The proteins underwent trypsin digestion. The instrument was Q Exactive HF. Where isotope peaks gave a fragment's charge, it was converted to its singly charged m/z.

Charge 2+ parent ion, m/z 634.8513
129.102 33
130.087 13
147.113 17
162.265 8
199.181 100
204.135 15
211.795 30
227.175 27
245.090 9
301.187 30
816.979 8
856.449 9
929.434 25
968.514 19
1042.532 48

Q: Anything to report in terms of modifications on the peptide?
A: No.

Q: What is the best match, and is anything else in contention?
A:
1. LIINDRENPGK 99%

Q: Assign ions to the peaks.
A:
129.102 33 y1-H2O
130.087 13 y1-NH3
147.113 17 y1
162.265 8 unassigned
199.181 100 a2
204.135 15 y2
211.795 30 unassigned
227.175 27 b2
245.090 9 unassigned
301.187 30 y3
816.979 8 unassigned
856.449 9 unassigned
929.434 25 y8
968.514 19 b8
1042.532 48 y9

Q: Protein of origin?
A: DNA-directed RNA polymerase subunit beta (rpoB, Q0K606), residues 106 to 116.